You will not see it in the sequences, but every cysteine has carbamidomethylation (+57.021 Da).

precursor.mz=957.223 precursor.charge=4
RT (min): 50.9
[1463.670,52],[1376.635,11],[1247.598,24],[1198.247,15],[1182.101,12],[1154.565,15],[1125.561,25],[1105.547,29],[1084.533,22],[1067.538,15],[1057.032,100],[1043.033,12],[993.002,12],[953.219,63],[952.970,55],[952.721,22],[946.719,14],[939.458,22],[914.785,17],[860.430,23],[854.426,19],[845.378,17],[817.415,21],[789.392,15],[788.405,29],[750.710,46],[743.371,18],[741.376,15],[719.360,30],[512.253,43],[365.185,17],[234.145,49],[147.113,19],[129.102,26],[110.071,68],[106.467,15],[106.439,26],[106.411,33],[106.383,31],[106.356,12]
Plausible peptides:
1) IMAEREDEELLRPVTTTQHLSEYKSELDFMSK, 0.90
Molecular formula: C165H265N43O57S2; Intensity explained: 77%; Bonds covered: 13 of 31; Protein: Titin (TTN, Q8WZ42)
Annotation: 147.11 y1, 234.15 y2, 365.19 y3, 512.25 y4, 1084.53 y9, 1247.60 y10, 1376.64 y11, 1463.67 y12, 845.38 b7, 743.37 b12^2, 993.00 b17^2, 1057.03 b18^2, 1125.56 b19^2, 750.71 b19^3, 1182.10 b20^2, 788.41 b20^3, 817.42 b21^3, 860.43 b22^3, 914.79 b23^3, 1105.55 b28^3, 1154.57 b29^3, 1198.25 b30^3, 129.10 y1-H2O, 952.72 p-H2O^4, 952.97 p-NH3^4, 110.07 Imm-H, 953.22 p-NH3^4 isotope

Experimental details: The biological source of the sample is Homo sapiens. The sample: material: right atrium biopsy; clinical group: mitral valve regurgitation; fraction: 7. The enzyme used for digestion was trypsin. Fragmentation was carried out by HCD, with Q Exactive as the instrument.